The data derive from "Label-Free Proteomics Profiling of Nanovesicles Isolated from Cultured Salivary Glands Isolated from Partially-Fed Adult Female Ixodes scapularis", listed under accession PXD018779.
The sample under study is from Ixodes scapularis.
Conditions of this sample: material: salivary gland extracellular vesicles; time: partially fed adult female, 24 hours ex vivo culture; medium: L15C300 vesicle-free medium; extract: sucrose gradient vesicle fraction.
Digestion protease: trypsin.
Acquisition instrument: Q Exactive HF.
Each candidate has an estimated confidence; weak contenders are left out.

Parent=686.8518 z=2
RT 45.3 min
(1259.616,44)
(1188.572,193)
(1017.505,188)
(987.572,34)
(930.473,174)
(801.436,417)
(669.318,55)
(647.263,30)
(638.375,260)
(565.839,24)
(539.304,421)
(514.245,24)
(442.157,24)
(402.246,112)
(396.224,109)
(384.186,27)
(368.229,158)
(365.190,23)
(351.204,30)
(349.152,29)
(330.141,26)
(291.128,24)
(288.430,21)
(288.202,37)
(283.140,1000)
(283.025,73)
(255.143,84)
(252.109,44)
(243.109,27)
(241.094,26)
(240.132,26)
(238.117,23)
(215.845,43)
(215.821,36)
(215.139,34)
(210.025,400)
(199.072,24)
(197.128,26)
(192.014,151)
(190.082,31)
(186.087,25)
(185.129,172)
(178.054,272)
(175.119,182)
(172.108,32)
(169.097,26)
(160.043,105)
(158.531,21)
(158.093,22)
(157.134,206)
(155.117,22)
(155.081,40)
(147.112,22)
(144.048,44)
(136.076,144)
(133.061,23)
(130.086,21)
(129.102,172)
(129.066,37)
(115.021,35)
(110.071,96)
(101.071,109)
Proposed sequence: IAGNSEYVHNLR (99%)
Error: -0.3 ppm | Backbone bonds with an ion: 10 of 11 | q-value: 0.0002 | Organism: Ixodes scapularis | Neutral mass: 1371.689 Da | Stretches of unproven order: G3-N4
Peaks accounted for: {"101.07": "AG-CO internal", "110.07": "imm H", "129.07": "AG internal", "136.08": "imm Y", "157.13": "a2", "158.09": "y1-NH3", "175.12": "y1", "185.13": "b2", "243.11": "AGN internal", "252.11": "HN internal", "288.20": "y2", "330.14": "AGNS internal", "365.19": "HNL internal", "402.25": "y3", "539.30": "y4", "638.38": "y5", "801.44": "y6", "930.47": "y7", "1017.51": "y8", "1188.57": "y10", "1259.62": "y11"}